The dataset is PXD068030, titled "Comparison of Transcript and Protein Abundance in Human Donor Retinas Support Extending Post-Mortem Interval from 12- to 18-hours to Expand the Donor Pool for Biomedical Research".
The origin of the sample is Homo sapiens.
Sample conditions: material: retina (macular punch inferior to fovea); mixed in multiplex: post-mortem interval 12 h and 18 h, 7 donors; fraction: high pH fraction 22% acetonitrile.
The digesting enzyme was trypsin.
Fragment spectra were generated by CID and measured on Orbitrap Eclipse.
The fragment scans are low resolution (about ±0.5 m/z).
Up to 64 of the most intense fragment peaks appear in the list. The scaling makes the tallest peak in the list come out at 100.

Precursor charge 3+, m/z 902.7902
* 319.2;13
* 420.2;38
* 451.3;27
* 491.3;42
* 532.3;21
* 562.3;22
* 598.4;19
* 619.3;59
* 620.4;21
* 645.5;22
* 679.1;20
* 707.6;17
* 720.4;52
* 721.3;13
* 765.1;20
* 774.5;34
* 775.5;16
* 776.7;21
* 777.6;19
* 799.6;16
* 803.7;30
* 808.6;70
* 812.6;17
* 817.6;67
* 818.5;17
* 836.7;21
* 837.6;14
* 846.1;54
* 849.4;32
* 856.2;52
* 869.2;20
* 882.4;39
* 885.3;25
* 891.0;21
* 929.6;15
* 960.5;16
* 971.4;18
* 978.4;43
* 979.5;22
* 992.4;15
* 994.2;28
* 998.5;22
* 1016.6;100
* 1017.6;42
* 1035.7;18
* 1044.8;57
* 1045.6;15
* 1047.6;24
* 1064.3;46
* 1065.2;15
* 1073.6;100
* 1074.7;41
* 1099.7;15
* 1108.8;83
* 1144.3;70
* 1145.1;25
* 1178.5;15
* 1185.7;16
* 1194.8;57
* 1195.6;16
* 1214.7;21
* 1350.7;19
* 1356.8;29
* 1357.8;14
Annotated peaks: y(3) 319.2 | y(4) 420.2 | y(5) 491.3 | b(3) 532.3 | y(6) 562.3 | y(7) 619.3 | y(7) iso1 620.4 | b(4) 645.5 | b(10)^2 679.1 | y(8) 720.4 | y(8) iso1 721.3 | b(12)^2 765.1 | b(5) 774.5 | b(5) iso1 775.5 | b(13)-H2O^2 799.6 | b(13)^2 808.6 | y(16)^2 817.6 | y(17)^2 846.1 | y(9) 849.4 | b(14)-H2O^2 856.2 | b(15)^2 929.6 | y(10)-H2O 960.5 | y(10) 978.4 | y(10) iso1 979.5 | b(16)^2 994.2 | b(7)-H2O 998.5 | b(7) 1016.6 | b(7) iso1 1017.6 | b(17)-H2O^2 1035.7 | b(17)^2 1044.8 | b(18)-H2O^2 1064.3 | b(8) 1073.6 | b(8) iso1 1074.7 | b(19)-H2O^2 1099.7 | b(19)^2 1108.8 | b(20)^2 1144.3 | y(12) 1178.5 | b(21)-H2O^2 1185.7 | b(21)^2 1194.8 | y(14) 1350.7 | b(10) 1356.8 | b(10) iso1 1357.8
Candidate: [TMTpro]-AGVLEELGPWGDSLEETGAATGSR
Match confidence: 99%
Formula: C110[13C]7H185N29[15N]2O42 | Precursor error: +0.7 ppm | Explained intensity: 77% | Source protein: Protein AHNAK2 (AHNAK2, Q8IVF2) | Residues: 353-376 | Neutral mass: 2705.349 Da | Order taken from the database: A1-V3, E6-L7, P9-W10, G11-D12, G22-R24